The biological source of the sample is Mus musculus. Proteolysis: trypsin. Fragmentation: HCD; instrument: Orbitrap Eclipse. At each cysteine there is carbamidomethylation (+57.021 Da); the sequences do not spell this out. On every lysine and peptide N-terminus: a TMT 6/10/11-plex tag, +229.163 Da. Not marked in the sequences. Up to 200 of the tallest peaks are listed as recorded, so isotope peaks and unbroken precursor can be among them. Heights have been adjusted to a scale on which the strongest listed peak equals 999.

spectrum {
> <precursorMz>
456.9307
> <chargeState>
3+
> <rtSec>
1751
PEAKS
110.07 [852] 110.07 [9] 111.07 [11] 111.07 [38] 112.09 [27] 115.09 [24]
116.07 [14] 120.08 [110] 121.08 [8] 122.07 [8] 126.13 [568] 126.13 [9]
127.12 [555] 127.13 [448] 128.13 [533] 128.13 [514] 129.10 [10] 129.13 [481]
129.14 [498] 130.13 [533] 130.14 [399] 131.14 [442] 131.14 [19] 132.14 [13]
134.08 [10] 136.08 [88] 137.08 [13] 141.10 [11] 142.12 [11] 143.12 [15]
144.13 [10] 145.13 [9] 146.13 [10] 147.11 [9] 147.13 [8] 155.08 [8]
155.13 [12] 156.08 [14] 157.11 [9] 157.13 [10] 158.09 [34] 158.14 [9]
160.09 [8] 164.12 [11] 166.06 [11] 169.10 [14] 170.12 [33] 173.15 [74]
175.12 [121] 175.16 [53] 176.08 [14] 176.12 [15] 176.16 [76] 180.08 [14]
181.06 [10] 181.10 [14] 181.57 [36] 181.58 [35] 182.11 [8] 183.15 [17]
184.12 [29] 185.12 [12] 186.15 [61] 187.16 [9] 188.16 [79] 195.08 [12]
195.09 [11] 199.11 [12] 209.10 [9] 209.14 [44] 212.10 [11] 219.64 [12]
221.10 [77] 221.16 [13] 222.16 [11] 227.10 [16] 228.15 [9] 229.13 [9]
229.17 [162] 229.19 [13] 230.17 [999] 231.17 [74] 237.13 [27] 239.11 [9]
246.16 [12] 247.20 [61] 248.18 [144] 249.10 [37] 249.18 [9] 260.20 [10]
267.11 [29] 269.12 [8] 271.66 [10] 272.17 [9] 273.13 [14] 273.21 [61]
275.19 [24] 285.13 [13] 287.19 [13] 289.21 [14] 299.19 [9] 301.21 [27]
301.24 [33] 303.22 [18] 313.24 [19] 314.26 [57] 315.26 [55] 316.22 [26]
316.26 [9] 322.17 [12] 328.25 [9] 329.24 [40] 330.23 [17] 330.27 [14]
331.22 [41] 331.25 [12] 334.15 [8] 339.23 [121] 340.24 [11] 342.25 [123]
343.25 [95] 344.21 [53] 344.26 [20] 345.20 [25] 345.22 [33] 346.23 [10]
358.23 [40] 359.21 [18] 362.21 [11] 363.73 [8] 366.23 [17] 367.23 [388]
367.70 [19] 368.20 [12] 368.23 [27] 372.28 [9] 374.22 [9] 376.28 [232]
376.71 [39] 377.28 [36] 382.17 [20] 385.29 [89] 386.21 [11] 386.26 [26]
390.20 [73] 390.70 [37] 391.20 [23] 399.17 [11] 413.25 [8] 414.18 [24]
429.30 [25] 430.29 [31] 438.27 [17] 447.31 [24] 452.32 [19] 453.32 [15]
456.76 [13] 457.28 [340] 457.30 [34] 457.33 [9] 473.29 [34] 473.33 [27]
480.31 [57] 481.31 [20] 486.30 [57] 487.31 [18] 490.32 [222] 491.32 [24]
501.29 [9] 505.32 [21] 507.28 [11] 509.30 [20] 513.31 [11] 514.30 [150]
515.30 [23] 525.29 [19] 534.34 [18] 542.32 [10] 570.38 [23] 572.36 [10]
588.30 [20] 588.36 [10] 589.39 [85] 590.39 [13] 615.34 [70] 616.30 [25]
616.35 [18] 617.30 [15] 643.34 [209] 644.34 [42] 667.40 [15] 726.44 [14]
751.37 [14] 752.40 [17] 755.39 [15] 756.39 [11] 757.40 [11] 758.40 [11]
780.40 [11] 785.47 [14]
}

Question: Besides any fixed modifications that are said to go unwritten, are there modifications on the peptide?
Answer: Nope.

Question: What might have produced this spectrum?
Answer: HFEHVNK (very high, 99%)

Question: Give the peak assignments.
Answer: 110.07 is H immonium | 111.07 is H immonium isotope | 120.08 is F immonium | 121.08 is F immonium isotope | 126.13 is reporter | 126.13 is reporter | 127.12 is reporter | 127.13 is reporter | 128.13 is reporter | 128.13 is reporter | 129.13 is reporter | 129.14 is reporter | 130.13 is reporter | 130.14 is reporter | 131.14 is reporter | 131.14 is reporter | 132.14 is reporter isotope | 184.12 is b1 2+ | 230.17 is intact tag | 231.17 is intact tag isotope | 322.17 is b3 2+ | 339.23 is a1 | 340.24 is a1 isotope | 363.73 is y4 2+ | 367.23 is b1 | 368.23 is b1 isotope | 376.28 is y1 | 377.28 is y1 isotope | 414.18 is int(FEH) | 473.29 is y2-NH3 | 486.30 is a2 | 487.31 is a2 isotope | 490.32 is y2 | 491.32 is y2 isotope | 514.30 is b2 | 515.30 is b2 isotope | 572.36 is y3-NH3 | 589.39 is y3 | 590.39 is y3 isotope | 615.34 is a3 | 616.35 is a3 isotope | 643.34 is b3 | 644.34 is b3 isotope | 726.44 is y4 | 752.40 is a4 | 780.40 is b4